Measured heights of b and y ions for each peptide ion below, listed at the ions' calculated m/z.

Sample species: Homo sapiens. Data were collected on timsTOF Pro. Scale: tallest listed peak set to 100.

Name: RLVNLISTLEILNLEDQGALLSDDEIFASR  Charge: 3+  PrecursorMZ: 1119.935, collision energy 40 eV
BEGIN PEAKS
#1 262.15 (58) y2
#2 333.19 (68) y3
#3 480.26 (75) y4
#4 570.34 (73) b10++
#5 593.34 (37) y5
#6 596.39 (78) b5
#7 668.84 (41) y12++
#8 683.43 (70) b12++
#9 709.47 (34) b6
#10 722.38 (21) y6
#11 740.45 (100) b13++
#12 761.38 (91) y14++
#13 796.99 (52) b14++
#14 837.41 (26) y7
#15 861.51 (67) b15++
#16 897.55 (31) b8
#17 939.96 (27) y17++
#18 952.44 (14) y8
#19 983.05 (46) b17++
#20 996.98 (44) y18++
#21 1010.64 (33) b9
#22 1011.57 (33) b18++
#23 1039.47 (67) y9
#24 1047.08 (33) b19++
#25 1103.63 (31) b20++
#26 1139.68 (44) b10
#27 1152.55 (44) y10
#28 1160.17 (69) b21++
#29 1203.68 (37) b22++
#30 1252.76 (12) b11
#31 1261.20 (7) b23++
#32 1265.64 (16) y11
#33 1336.67 (52) y12
#34 1393.70 (40) y13
#35 1439.77 (35) b26++
END PEAKS

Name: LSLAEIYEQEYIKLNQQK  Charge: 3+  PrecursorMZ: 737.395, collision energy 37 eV
BEGIN PEAKS
#1 275.17 (89) y2
#2 385.24 (26) b4
#3 403.23 (68) y3
#4 514.29 (73) b5
#5 517.27 (48) y4
#6 582.32 (63) y9++
#7 627.37 (56) b6
#8 630.36 (40) y5
#9 710.88 (83) y11++
#10 758.45 (40) y6
#11 790.43 (36) b7
#12 792.41 (83) y12++
#13 848.95 (100) y13++
#14 871.54 (45) y7
#15 904.48 (90) b15++
#16 913.47 (98) y14++
#17 948.99 (71) y15++
#18 1005.53 (79) y16++
#19 1034.60 (39) y8
#20 1049.05 (52) y17++
#21 1163.64 (48) y9
#22 1291.70 (40) y10
END PEAKS

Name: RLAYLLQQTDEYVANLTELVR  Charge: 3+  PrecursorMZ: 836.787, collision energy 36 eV
BEGIN PEAKS
#1 341.23 (34) b3
#2 458.27 (37) y8++
#3 493.79 (34) b8++
#4 504.29 (34) b4
#5 516.31 (18) y4
#6 544.32 (50) b9++
#7 589.33 (30) y10++
#8 601.83 (39) b10++
#9 617.36 (100) y5
#10 617.38 (30) b5
#11 666.35 (28) b11++
#12 711.37 (34) y12++
#13 730.45 (33) y6
#14 730.46 (58) b6
#15 747.88 (29) b12++
#16 797.42 (31) b13++
#17 832.94 (36) b14++
#18 844.49 (19) y7
#19 858.52 (23) b7
#20 889.95 (40) y15++
#21 889.96 (36) b15++
#22 915.53 (64) y8
#23 946.49 (44) y16++
#24 946.50 (37) b16++
#25 986.58 (44) b8
#26 1003.03 (33) y17++
#27 1014.59 (19) y9
#28 1087.63 (18) b9
#29 1177.66 (27) y10
#30 1202.65 (22) b10
#31 1306.70 (24) y11
#32 1331.70 (3) b11
END PEAKS

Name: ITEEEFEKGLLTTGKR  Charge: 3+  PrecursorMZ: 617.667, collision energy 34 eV
BEGIN PEAKS
#1 231.15 (76) y4++
#2 344.18 (58) b3
#3 461.28 (46) y4
#4 473.22 (33) b4
#5 532.25 (52) b9++
#6 551.83 (53) y10++
#7 562.33 (38) y5
#8 625.37 (26) y11++
#9 675.41 (70) y6
#10 689.89 (42) y12++
#11 754.41 (21) y13++
#12 788.50 (31) y7
#13 818.93 (100) y14++
#14 845.52 (38) y8
#15 869.45 (84) y15++
#16 973.62 (25) y9
#17 1102.66 (23) y10
#18 1378.77 (19) y12
#19 1636.85 (4) y14
END PEAKS

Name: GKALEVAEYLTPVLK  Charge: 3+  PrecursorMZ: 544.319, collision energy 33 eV
BEGIN PEAKS
#1 359.27 (80) y3
#2 456.32 (77) y4
#3 557.37 (74) y5
#4 598.36 (73) b6
#5 669.39 (24) b7
#6 670.45 (92) y6
#7 798.44 (100) b8
#8 833.51 (58) y7
#9 961.50 (92) b9
END PEAKS

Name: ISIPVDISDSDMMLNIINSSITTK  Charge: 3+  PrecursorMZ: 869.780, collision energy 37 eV
BEGIN PEAKS
#1 349.21 (10) y3
#2 462.29 (58) y4
#3 510.33 (21) b5
#4 549.32 (32) y5
#5 602.35 (42) y11++
#6 625.36 (27) b6
#7 636.36 (60) y6
#8 733.39 (43) y13++
#9 738.44 (44) b7
#10 750.40 (59) y7
#11 825.47 (66) b8
#12 863.48 (100) y8
#13 940.50 (31) b9
#14 976.57 (25) y9
#15 1090.61 (59) y10
#16 1142.56 (44) b11
#17 1147.57 (36) y21++
#18 1203.69 (42) y11
#19 1273.60 (35) b12
#20 1334.73 (36) y12
#21 1404.64 (31) b13
END PEAKS

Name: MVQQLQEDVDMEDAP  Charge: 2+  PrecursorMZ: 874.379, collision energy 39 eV
BEGIN PEAKS
#1 359.17 (97) b3
#2 431.18 (72) y4
#3 487.23 (78) b4
#4 562.22 (73) y5
#5 600.32 (100) b5
#6 728.38 (96) b6
#7 776.31 (64) y7
#8 857.42 (86) b7
#9 891.34 (69) y8
#10 1071.51 (49) b9
#11 1186.54 (77) b10
END PEAKS

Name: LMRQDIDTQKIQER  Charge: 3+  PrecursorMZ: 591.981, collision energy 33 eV
BEGIN PEAKS
#1 304.16 (61) y2
#2 432.22 (88) y3
#3 451.76 (49) y7++
#4 487.24 (66) b8++
#5 545.30 (62) y4
#6 644.32 (50) b5
#7 673.40 (100) y5
#8 757.40 (66) b6
#9 872.43 (9) b7
#10 973.48 (30) b8
#11 1017.53 (53) y8
END PEAKS

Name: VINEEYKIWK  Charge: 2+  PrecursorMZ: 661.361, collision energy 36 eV
BEGIN PEAKS
#1 213.16 (94) b2
#2 446.28 (51) y3
#3 456.25 (88) b4
#4 574.37 (7) y4
#5 585.29 (49) b5
#6 737.43 (61) y5
#7 748.35 (64) b6
#8 866.48 (42) y6
#9 989.53 (62) b8
#10 995.52 (27) y7
#11 1109.56 (100) y8
#12 1175.61 (37) b9
END PEAKS

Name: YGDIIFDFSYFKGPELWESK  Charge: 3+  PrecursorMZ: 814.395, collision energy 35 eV
BEGIN PEAKS
#1 336.12 (100) b3
#2 363.19 (38) y3
#3 449.20 (43) b4
#4 537.28 (36) y9++
#5 549.27 (36) y4
#6 562.29 (42) b5
#7 610.82 (58) y10++
#8 709.36 (20) b6
#9 735.87 (94) y12++
#10 809.40 (81) y13++
#11 824.38 (30) b7
#12 866.91 (65) y14++
#13 940.45 (68) y15++
#14 945.47 (34) y8
#15 971.45 (36) b8
#16 996.99 (24) y16++
#17 1111.05 (41) y18++
#18 1139.56 (47) y19++
END PEAKS

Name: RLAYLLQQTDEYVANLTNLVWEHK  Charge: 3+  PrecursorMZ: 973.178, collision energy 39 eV
BEGIN PEAKS
#1 341.23 (90) b3
#2 413.21 (67) y3
#3 429.76 (39) b7++
#4 599.29 (44) y4
#5 617.38 (67) b5
#6 627.34 (100) y10++
#7 662.85 (63) y11++
#8 666.35 (76) b11++
#9 698.36 (65) y5
#10 730.46 (78) b6
#11 747.88 (71) b12++
#12 797.42 (73) b13++
#13 811.45 (35) y6
#14 858.44 (65) y14++
#15 858.52 (44) b7
#16 925.49 (61) y7
#17 946.50 (67) b16++
#18 986.58 (31) b8
#19 1026.54 (82) y8
#20 1030.51 (63) y17++
#21 1139.62 (33) y9
#22 1253.66 (42) y10
#23 1494.76 (17) b12
#24 1593.83 (9) b13
END PEAKS

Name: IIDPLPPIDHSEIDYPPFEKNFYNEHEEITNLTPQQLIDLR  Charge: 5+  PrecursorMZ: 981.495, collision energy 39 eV
BEGIN PEAKS
#1 342.20 (100) b3
#2 491.79 (53) y8++
#3 516.31 (35) y4
#4 542.31 (7) y9++
#5 552.34 (59) b5
#6 629.40 (78) y5
#7 655.88 (49) y11++
#8 757.46 (46) y6
#9 859.94 (57) b15++
#10 982.57 (43) y8
#11 1083.62 (7) y9
#12 1625.77 (7) b27++
END PEAKS

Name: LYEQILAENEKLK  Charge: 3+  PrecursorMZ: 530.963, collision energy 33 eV
BEGIN PEAKS
#1 406.20 (43) b3
#2 416.23 (8) y7++
#3 472.77 (100) y8++
#4 534.26 (38) b4
#5 631.38 (23) y5
#6 760.42 (38) y6
#7 760.42 (66) b6
#8 831.46 (25) y7
#9 831.46 (55) b7
#10 944.54 (30) y8
#11 1057.63 (25) y9
END PEAKS

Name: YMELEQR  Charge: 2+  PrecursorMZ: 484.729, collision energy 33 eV
BEGIN PEAKS
#1 295.11 (43) b2
#2 303.18 (23) y2
#3 432.22 (48) y3
#4 545.30 (58) y4
#5 674.35 (100) y5
#6 805.39 (69) y6
END PEAKS